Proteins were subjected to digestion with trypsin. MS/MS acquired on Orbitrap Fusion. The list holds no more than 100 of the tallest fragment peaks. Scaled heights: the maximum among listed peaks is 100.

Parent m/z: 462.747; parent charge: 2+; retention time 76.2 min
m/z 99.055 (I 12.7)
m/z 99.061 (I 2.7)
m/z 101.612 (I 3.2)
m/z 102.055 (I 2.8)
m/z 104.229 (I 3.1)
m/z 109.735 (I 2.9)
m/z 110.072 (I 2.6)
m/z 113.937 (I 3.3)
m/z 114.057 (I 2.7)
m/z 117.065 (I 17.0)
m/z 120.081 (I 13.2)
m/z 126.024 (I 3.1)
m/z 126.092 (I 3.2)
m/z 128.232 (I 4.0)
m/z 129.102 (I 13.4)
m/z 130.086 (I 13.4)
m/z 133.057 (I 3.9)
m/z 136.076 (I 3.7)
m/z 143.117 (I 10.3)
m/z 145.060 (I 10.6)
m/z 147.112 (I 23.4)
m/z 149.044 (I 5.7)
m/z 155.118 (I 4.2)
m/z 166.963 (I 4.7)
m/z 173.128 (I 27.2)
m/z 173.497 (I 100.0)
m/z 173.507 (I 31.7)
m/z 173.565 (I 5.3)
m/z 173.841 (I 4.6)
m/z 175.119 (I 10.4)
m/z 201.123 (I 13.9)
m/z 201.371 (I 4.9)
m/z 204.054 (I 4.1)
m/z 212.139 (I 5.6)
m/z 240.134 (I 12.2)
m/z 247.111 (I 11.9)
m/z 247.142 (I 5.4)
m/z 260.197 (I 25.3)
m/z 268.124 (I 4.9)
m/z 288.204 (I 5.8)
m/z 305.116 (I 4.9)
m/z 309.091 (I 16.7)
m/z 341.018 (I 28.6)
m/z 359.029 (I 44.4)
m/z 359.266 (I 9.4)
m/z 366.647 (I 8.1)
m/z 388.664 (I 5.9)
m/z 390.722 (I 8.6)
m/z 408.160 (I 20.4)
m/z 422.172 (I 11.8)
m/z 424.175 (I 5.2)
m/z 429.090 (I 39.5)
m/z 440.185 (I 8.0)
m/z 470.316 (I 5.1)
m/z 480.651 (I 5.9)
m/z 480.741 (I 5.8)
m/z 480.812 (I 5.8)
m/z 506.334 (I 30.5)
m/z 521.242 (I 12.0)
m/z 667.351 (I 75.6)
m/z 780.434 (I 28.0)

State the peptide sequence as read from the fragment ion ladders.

Precursor m/z 462.747 at 2+ works out to 923.479 Da neutral mass.

y ladder, read from the C-terminal end, beginning with water plus a proton (19.018):
y1 147.112: +128.094 = K
y2 260.197: +113.085 = L/I
y3 359.266: +99.069 = V
y4 506.334: +147.068 = F
y5 667.351: +161.017 = C(+58.01)
y6 780.434: +113.083 = L/I
MH+ minus the last y ion: 144.05 = perhaps G + S (order unknown)

Sequence with mass gaps: (144.05 Da)LC(cm)FVLK. L is written for L/I.

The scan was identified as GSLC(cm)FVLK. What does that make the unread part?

The gap of 144.05 is GS, calculated 144.053.
Calculated mass 923.479 Da; observed 923.479 Da.

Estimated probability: 99%
Annotated peaks:
a2	117.065
immonium F	120.081
y1-H2O	129.102
y1-NH3	130.086
b2	145.060
y1	147.112
b3-H2O	240.134
y2	260.197
y3	359.266
y6²⁺	390.722
int. C(cm)FV	408.160
int. LC(cm)F	422.172
y4	506.334
int. LC(cm)FV	521.242
y5	667.351
y6	780.434